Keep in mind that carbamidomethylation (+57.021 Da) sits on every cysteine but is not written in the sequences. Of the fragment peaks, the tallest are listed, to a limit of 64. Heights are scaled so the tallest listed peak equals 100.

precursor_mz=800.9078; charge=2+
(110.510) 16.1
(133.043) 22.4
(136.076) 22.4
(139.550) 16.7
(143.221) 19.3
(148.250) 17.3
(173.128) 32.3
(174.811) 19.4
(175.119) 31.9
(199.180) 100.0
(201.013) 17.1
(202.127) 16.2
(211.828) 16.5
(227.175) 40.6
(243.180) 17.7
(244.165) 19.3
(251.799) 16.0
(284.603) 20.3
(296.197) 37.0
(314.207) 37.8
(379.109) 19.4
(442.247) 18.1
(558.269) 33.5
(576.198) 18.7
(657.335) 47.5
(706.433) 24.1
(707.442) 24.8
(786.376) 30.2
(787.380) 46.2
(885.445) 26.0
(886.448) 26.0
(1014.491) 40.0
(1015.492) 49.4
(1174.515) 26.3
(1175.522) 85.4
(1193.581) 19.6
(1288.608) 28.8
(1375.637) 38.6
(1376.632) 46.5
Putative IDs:
* ILSLCEVEVYGYR	firm, 98%
Modifications: only the fixed ones | Calculated monoisotopic mass: 1599.7967 Da | Precursor error: +2.7 ppm | Share of listed intensity explained: 48% | Bond coverage: 9 of 12 | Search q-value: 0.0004 | Order not shown by the fragments: Y10-Y12
Peak labels:
133.043  immonium C(cam)
136.076  immonium Y
175.119  y1
199.180  a2
227.175  b2
296.197  b3-H2O
314.207  b3
558.269  y4
657.335  y5
786.376  y6
885.445  y7
886.448  y7 iso1
1014.491  y8
1015.492  y8 iso1
1174.515  y9

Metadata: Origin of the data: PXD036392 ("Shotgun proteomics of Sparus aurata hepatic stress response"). Derived from Sparus aurata. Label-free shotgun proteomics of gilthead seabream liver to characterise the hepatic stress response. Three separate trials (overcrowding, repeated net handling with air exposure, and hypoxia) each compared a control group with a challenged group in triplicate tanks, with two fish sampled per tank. The sample: material: liver; trial: net handling; time: 45 days. Digested with trypsin. The peptides were measured on Q Exactive.